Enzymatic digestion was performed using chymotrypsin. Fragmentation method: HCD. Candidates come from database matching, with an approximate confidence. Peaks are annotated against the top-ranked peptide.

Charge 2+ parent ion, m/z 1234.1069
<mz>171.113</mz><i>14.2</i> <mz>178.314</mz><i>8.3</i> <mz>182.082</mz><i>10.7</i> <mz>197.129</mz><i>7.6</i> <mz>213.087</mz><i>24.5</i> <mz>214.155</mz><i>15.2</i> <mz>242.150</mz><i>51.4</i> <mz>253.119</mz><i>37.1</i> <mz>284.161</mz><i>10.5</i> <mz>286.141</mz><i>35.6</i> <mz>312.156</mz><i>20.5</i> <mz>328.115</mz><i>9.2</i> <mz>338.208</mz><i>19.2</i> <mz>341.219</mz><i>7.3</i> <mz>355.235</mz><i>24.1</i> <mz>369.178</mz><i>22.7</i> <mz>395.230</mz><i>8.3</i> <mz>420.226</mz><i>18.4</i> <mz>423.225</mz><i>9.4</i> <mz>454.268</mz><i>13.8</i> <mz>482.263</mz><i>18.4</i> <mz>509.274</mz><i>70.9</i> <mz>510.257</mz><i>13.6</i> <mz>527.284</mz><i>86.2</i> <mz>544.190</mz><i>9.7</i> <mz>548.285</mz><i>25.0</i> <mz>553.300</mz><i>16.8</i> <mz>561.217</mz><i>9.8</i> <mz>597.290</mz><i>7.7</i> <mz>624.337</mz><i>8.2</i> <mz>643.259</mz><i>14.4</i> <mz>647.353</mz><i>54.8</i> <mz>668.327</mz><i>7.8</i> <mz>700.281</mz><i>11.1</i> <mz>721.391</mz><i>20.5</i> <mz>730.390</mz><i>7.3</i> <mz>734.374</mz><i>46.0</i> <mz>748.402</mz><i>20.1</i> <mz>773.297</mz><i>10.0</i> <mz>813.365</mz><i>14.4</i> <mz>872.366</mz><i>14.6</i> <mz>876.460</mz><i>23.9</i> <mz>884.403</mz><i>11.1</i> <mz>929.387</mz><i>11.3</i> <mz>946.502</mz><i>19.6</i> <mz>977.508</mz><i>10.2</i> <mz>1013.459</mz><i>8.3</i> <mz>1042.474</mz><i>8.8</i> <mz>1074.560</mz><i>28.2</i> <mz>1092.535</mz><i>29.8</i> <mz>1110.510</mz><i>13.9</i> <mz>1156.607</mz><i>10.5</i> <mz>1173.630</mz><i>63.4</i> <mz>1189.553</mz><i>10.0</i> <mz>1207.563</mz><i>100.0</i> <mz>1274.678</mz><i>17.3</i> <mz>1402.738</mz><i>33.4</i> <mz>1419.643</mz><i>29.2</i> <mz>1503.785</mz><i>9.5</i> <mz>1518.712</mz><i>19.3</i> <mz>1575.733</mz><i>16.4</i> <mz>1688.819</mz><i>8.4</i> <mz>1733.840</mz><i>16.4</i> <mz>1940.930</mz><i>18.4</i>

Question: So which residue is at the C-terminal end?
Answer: Tyrosine, Y.

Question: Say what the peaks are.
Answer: 182.082 y1 +Y, 253.119 y2 +A, 423.225 y4 +GL, 734.374 y7 +PDV, 1940.930 y18, 242.150 b2 +QL, 355.235 b3 +L, 527.284 b5 +GD, 624.337 b6 +P, 721.391 b7 +P, 946.502 b9 +PQ, 1074.560 b10 +Q, 1173.630 b11 +V, 1274.678 b12 +T, 1402.738 b13 +Q, 1503.785 b14 +T, 1733.840 b16 +DD, 338.208 b3-NH3, 395.230 b4-NH3, 509.274 b5-H2O, 510.257 b5-NH3, 1156.607 b11-NH3, 214.155 a2, 171.113 int LG, 213.087 int DP, 286.141 int LGD, 312.156 int PDV, 328.115 int DDP, 341.219 int VGLA, 369.178 int PDVG, 420.226 int PPPQ, 482.263 int PDVGL, 548.285 int PPPQQ, 553.300 int PDVGLA, 647.353 int PPPQQV

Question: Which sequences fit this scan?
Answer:
1. QLLGDPPPQQVTQTDDPDVGLAY (confidence 99%)

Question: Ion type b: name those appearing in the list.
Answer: b2, b3, b5, b6, b7, b9, b10, b11, b12, b13, b14 and b16.

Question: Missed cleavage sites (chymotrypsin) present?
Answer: 3 altogether: after L2, L3 and L21.

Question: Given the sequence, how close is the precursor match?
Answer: Theory gives m/z 1234.1030; the error is then +3.2 ppm.

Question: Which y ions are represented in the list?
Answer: y1, y2, y4, y7 and y18.